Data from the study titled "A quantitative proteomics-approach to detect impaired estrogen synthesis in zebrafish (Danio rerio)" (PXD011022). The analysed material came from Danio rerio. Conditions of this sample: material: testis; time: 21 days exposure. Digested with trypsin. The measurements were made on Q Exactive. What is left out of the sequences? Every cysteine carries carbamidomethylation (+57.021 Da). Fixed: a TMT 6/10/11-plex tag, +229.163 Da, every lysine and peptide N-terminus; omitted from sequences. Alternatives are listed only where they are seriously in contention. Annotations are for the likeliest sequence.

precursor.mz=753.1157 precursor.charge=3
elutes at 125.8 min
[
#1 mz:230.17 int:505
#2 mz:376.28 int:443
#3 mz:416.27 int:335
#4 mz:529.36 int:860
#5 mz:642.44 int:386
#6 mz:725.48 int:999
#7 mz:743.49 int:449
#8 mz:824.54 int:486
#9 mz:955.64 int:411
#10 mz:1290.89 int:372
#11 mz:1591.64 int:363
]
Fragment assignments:
376.28: y1+
416.27: b2+
529.36: b3+
642.44: b4+
743.49: b5+
955.64: b7+
725.48: b5-H2O+
824.54: b6-H2O+
230.17: intact tag
Peptide call: SVILTVLQEALDEAGLK [0.90]
Molecular formula: C96[13C]8H179N21[15N]2O31 | Source protein: tRNA N6-adenosine threonylcarbamoyltransferase (osgep, Q5RHZ6) | Precursor neutral mass: 2256.325 Da